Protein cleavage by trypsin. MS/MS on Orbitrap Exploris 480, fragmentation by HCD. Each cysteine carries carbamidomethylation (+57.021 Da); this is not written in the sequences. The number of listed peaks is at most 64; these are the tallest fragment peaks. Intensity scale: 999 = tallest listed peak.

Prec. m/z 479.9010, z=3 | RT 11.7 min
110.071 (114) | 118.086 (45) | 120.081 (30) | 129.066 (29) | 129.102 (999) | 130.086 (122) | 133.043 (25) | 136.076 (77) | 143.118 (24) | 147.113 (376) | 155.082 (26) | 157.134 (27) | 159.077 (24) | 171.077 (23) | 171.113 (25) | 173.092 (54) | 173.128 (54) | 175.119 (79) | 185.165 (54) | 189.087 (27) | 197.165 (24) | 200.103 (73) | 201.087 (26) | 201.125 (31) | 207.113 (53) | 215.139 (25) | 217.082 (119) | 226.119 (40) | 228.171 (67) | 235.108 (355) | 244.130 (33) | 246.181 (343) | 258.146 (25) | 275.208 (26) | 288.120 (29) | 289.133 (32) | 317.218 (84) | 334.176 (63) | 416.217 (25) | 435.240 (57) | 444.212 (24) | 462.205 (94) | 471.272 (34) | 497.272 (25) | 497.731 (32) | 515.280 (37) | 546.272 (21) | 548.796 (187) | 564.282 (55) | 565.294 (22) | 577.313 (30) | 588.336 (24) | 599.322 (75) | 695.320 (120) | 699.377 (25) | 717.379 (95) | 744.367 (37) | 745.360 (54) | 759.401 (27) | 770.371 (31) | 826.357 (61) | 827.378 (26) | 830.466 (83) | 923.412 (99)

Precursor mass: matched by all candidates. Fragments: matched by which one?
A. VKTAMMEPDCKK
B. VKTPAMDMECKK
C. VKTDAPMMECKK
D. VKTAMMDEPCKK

Best fit: C
Matched b and y fragment ions: 4 for A, 6 for B, 12 for C and 4 for D.

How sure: 0.99
Peak labels: y1-18 (129.102), y1-17 (130.086), imm(C(cam)) (133.043), y1 (147.113), b2 (228.171), b5^2+ (258.146), y2 (275.208), internal-TDA (288.120), internal-KTDA (416.217), y3 (435.240), y7^2+ (462.205), b5-18 (497.272), y8^2+ (497.731), b5 (515.280), y4-18 (546.272), y4 (564.282), y5 (695.320), y6 (826.357), y7 (923.412)